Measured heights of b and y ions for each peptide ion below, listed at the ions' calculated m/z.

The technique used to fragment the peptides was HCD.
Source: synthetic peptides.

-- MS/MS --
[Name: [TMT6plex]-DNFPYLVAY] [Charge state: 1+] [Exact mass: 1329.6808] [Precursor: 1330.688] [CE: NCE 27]
#Product m/z | Int. | ion
345.1971 | 6 | b1
459.2401 | 10 | b2
606.3085 | 57 | b3
703.3613 | 7 | b4
725.3868 | 7 | y6
866.4246 | 34 | b5
872.4553 | 2 | y7
979.5087 | 78 | b6
1078.5770 | 100 | b7
1149.6141 | 48 | b8

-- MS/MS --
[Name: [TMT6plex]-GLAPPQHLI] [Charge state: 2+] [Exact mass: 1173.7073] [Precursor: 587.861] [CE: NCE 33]
#Product m/z | Int. | ion
245.1860 | 4 | y2
287.1917 | 1 | b1
382.2449 | 18 | y3
400.2757 | 6 | b2
465.7716 | 100 | b7++
471.3128 | 45 | b3
522.3136 | 26 | b8++
568.3656 | 5 | b4
607.3562 | 1 | y5
704.4090 | 5 | y6
793.4769 | 48 | b6
930.5359 | 1 | b7

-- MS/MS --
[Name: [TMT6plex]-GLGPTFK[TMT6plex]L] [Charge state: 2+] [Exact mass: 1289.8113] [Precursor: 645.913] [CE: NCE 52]
#Product m/z | Int. | ion
287.1917 | 100 | b1
400.2757 | 33 | b2
457.2972 | 30 | b3
489.3598 | 10 | y2
554.3500 | 2 | b4
636.4282 | 4 | y3
655.3976 | 6 | b5
802.4661 | 1 | b6
834.5287 | 1 | y5
891.5501 | 1 | y6

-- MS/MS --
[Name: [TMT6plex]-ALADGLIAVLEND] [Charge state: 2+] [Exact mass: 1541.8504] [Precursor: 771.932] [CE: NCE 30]
#Product m/z | Int. | ion
134.0448 | 4 | y1
248.0877 | 42 | y2
301.2073 | 6 | b1
377.1303 | 10 | y3
414.2914 | 5 | b2
485.3285 | 13 | b3
490.2144 | 10 | y4
589.2828 | 3 | y5
600.3555 | 38 | b4
657.3769 | 16 | b5
770.4610 | 92 | b6
883.5450 | 47 | b7
954.5822 | 100 | b8
1053.6505 | 73 | b9
1166.7346 | 23 | b10
1295.7772 | 11 | b11

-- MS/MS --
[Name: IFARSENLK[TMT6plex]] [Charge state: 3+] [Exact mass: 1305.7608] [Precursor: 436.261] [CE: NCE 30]
#Product m/z | Int. | ion
261.1598 | 4 | b2
376.2757 | 25 | y1
488.2980 | 2 | b4
489.3598 | 5 | y2
523.8114 | 67 | y7++
597.3456 | 100 | y8++
603.4027 | 4 | y3
704.3726 | 3 | b6
818.4155 | 9 | b7

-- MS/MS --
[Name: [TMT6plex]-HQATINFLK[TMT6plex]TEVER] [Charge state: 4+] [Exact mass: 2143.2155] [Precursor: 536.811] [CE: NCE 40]
#Product m/z | Int. | ion
175.1190 | 38 | y1
184.1182 | 12 | b1++
248.1475 | 100 | b2++
283.6660 | 49 | b3++
304.1616 | 4 | y2
334.1899 | 19 | b4++
367.2291 | 96 | b1
390.7319 | 2 | b5++
403.2299 | 17 | y3
447.7534 | 5 | b6++
495.2877 | 39 | b2
495.7927 | 27 | y6++
521.2876 | 2 | b7++
532.2725 | 5 | y4
538.3240 | 5 | b10+++
552.3347 | 30 | y7++
566.3248 | 29 | b3
577.8296 | 10 | b8++
625.8690 | 33 | y8++
633.3203 | 14 | y5
657.3752 | 6 | b13+++
667.3725 | 30 | b4
682.8904 | 67 | y9++
739.4324 | 18 | y10++
780.4565 | 4 | b5
789.9563 | 10 | y11++
825.4749 | 4 | y12++
894.4995 | 5 | b6
990.5781 | 3 | y6
1103.6622 | 3 | y7
1250.7306 | 1 | y8
1364.7736 | 1 | y9